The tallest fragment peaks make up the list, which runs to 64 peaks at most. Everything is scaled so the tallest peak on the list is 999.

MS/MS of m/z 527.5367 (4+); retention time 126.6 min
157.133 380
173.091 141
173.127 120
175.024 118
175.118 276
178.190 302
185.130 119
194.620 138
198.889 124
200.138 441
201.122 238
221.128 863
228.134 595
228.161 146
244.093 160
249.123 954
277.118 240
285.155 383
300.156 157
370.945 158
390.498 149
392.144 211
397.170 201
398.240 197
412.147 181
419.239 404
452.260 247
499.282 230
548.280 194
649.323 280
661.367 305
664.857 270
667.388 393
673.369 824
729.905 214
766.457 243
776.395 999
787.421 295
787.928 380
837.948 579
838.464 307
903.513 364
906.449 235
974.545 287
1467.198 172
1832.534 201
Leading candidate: IATFTDIGNSLAHVEHLLR - near certain, 99%
Modified residues: none
Molecular formula: C94H151N27O28
Intensity explained: 61%
Backbone bonds with an ion: 10 of 18
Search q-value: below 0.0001
Protein's organism: Homo sapiens
Observed mass: 2106.118 Da
Peaks accounted for: 157.13 is a2 | 173.09 is AT internal | 173.13 is SL-CO internal | 175.12 is y1 | 185.13 is b2 | 201.12 is SL internal | 221.13 is TF-CO internal | 249.12 is TF internal | 285.16 is IGN internal | 452.26 is y7(2+) | 649.32 is b6 | 664.86 is y12-NH3(2+) | 667.39 is y5 | 673.37 is y12(2+) | 729.91 is y13(2+) | 766.46 is y6 | 776.40 is b15-H2O(2+) | 787.42 is y14(2+) | 787.93 is y14(2+) isotope | 837.95 is y15(2+) | 903.51 is y7 | 974.55 is y8

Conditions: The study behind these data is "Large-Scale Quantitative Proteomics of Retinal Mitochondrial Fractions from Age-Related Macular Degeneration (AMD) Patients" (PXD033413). Sample from Homo sapiens. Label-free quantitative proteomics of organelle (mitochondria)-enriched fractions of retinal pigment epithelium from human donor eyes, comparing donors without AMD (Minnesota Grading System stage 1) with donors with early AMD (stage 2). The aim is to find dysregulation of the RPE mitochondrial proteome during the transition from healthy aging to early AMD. Sample details: material: retinal pigment epithelium, organelle-enriched fraction; clinical group: early AMD (Minnesota Grading System stage 2). Proteolytic enzyme: trypsin. The instrument was Orbitrap Fusion Lumos.